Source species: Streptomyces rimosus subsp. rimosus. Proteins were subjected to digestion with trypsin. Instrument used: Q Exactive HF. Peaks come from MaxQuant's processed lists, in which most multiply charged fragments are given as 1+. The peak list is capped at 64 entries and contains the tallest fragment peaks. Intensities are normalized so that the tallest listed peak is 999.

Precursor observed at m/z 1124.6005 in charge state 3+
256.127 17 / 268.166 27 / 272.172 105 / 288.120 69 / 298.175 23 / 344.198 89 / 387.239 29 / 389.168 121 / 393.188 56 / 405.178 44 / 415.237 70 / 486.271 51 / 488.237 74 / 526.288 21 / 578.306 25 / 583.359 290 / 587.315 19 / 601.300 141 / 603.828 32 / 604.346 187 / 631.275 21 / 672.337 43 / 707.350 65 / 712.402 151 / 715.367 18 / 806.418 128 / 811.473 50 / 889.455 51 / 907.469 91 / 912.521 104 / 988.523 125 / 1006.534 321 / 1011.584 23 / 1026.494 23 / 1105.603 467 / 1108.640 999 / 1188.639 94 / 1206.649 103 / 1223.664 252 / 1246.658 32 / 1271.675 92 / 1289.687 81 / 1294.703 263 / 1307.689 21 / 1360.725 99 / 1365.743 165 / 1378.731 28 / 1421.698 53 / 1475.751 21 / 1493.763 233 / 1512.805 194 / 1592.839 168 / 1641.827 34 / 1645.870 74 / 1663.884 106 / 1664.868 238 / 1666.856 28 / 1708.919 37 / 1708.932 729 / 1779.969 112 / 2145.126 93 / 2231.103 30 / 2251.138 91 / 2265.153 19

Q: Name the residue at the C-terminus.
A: Residue: arginine (R).

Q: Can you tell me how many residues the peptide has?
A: 34 residues in total.

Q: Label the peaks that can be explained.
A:
272.172	y(2)
583.359	y(5)
712.402	y(6)
811.473	y(7)
912.521	y(8)
1011.584	y(9)
1108.640	y(10)
1223.664	y(11)
1294.703	y(12)
1365.743	y(13)
1512.805	y(14)
1708.932	y(16)
1779.969	y(17)
578.306	b(7)
707.350	b(8)
806.418	b(9)
907.469	b(10)
1006.534	b(11)
1105.603	b(12)
1206.649	b(13)
603.828	b(13)^2
1307.689	b(14)
1378.731	b(15)
1493.763	b(16)
1592.839	b(17)
1663.884	b(18)
889.455	b(10)-H2O
988.523	b(11)-H2O
1188.639	b(13)-H2O
1289.687	b(14)-H2O
1360.725	b(15)-H2O
1475.751	b(16)-H2O
1645.870	b(18)-H2O
268.166	internal VAP
288.120	internal TAD
298.175	internal PVT
344.198	internal PVF
389.168	internal TTAD
405.178	internal FAAD
415.237	internal APVF
486.271	internal PVFAA
526.288	internal PVTVE
601.300	internal PVFAAD

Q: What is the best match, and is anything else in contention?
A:
  ALAGAGHEVTVVTTADVAPVFAADPVTVEPTLPR, 99%

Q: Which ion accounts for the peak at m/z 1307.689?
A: It is b(14) at m/z 1307.689: the first 14 residues (ALAGAGHEVTVVTT), charge 1+.